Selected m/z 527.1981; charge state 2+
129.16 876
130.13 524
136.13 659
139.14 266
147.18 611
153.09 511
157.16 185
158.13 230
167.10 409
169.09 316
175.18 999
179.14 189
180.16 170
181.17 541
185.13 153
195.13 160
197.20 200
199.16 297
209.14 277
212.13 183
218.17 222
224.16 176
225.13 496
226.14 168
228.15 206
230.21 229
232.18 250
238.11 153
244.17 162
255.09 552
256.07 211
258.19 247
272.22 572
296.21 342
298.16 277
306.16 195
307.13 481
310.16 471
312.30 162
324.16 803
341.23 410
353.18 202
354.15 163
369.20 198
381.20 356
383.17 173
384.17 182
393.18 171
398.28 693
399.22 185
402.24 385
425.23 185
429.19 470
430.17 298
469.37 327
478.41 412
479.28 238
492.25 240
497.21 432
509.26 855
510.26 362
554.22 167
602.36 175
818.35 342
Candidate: HSEAEGS[Phospho]EK (prob. 99%)
Theoretical neutral mass: 1052.3812 Da
Precursor error: +0.4 ppm
Intensity explained: 19%
Cleavages seen: 4 of 8
Protein match: RNA polymerase-associated protein LEO1 (Leo1, Q5XJE5)
Protein positions: 129-137
Order taken from the database: H1-S2, E3-A4, G6-E8
Peak labels:
  129.16 y(1)-H2O
  147.18 y(1)
  197.20 a(2)
  225.13 b(2)
  258.19 y(2)-H2O
  402.24 y(4)-H3PO4
  425.23 b(4)
  478.41 p-H3PO4^2
  554.22 b(5)
  602.36 y(6)-H3PO4
  818.35 y(8)-H3PO4

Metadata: The specimen is from Mus musculus. The instrument in this experiment was Orbitrap Fusion Lumos. Low-resolution MS/MS; allow 0.5 m/z on fragment masses.